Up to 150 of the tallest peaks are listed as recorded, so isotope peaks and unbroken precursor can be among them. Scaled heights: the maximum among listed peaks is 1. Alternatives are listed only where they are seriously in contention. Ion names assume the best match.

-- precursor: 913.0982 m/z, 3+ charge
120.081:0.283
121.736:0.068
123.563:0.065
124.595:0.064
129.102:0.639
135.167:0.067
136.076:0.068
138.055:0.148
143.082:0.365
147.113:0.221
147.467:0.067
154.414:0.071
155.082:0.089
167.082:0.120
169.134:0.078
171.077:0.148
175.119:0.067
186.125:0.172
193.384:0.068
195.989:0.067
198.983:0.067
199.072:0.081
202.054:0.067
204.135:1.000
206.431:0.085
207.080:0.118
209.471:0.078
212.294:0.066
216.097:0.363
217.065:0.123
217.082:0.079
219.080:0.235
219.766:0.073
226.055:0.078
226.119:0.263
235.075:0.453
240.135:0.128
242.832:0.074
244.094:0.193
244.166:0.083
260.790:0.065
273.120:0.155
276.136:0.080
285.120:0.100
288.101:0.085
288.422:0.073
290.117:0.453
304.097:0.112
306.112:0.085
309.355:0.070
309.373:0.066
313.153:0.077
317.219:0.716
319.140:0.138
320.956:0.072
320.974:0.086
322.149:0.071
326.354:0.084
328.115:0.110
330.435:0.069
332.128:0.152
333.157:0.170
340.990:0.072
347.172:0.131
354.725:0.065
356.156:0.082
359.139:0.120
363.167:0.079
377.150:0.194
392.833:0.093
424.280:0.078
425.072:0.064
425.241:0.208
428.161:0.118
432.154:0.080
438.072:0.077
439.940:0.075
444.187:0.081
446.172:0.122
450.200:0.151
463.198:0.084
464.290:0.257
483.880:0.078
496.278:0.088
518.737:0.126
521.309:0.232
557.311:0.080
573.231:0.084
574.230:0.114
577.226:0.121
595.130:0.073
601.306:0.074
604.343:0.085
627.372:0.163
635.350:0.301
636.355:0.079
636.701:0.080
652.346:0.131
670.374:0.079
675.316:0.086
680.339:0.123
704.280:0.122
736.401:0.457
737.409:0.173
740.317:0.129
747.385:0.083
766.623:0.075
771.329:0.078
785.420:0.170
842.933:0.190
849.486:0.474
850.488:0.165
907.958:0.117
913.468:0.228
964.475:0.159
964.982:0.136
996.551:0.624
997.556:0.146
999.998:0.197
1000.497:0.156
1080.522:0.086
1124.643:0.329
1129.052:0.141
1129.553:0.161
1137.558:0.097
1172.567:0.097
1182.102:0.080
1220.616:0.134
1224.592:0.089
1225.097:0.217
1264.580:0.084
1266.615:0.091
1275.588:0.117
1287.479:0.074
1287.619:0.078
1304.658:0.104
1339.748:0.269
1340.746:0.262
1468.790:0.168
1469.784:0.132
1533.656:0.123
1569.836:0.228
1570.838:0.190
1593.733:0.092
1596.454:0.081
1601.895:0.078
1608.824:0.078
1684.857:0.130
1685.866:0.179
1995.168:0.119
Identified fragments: y2 = 204.135, y3 = 317.219, y1-H2O = 129.102, y9 = 996.551, y8 = 849.486, y7 = 736.401, int(M[+15.9949]S) = 235.075, b3 = 290.117, b2 = 143.082, int(SQ) = 216.097, y10 = 1124.643, y6 = 635.350, Imm-F = 120.081, y12 = 1339.748, b3-CH4SO = 226.119, y12 iso1 = 1340.746, y4 = 464.290, int(AM[+15.9949]) = 219.080, y5 = 521.309, y14 = 1569.836, y1 = 147.113, y22 2+ iso1 = 1225.097, y18 2+ = 999.998, b4 = 377.150, int(NE) = 244.094, y15 2+ = 842.933, y14 iso1 = 1570.838, y15 iso1 = 1685.866, y7 iso1 = 737.409, y2-H2O = 186.125, y14 2+ = 785.420, int(FAN) = 333.157, y13 = 1468.790, y8 iso1 = 850.488, y20-NH3 2+ iso1 = 1129.553, y17 2+ = 964.475, y18 2+ iso1 = 1000.497, int(TNG) = 273.120, int(SSQF) = 450.200, y9 iso1 = 997.556, y20-NH3 2+ = 1129.052, int(NGF) = 319.140, y17 2+ iso1 = 964.982, y13 iso1 = 1469.784, int(QFA) = 347.172, y15 = 1684.857, int(M[+15.9949]S-H2O) = 217.065, b5-H2O = 446.172, b4-H2O = 359.139, int(M[+15.9949]S-CO) = 207.080, b6-H2O = 574.230, y21-NH3 2+ = 1172.567, y20 2+ = 1137.558, y22 2+ = 1224.592, int(AM[+15.9949]S-H2O) = 288.101, int(AM[+15.9949]S) = 306.112, int(DT-H2O) = 199.072, int(QF) = 276.136, int(DT) = 217.082, y12 2+ = 670.374, y6 iso1 = 636.355, int(SQF) = 363.167, b4-CH4SO = 313.153
Assignment: AAM[+15.9949]SSQFANEDTESQKFLTNGFLGK [99%]
Mods: oxidation on M3; Molecular formula: C118H181N31O42S; Matched intensity: 64%; Bond coverage: 20 of 24; Protein: Sodium-coupled neutral amino acid transporter 4 (SLC38A4, Q969I6); Residues: 36-60; Taxon: Homo sapiens; Precursor neutral mass: 2736.273 Da

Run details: Organism of origin: Homo sapiens. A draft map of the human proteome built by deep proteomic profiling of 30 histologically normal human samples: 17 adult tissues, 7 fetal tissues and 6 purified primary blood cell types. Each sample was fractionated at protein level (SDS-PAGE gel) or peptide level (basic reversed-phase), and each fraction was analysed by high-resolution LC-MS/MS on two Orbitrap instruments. Recorded for this sample: clinical group: histologically normal; time: fetal; material: liver; extract: basic reversed-phase peptide fractionation; method: basic reversed-phase fractionation, LTQ Orbitrap Elite; fraction: 20. The protein sample was treated with trypsin for digestion. Spectra were acquired by HCD fragmentation.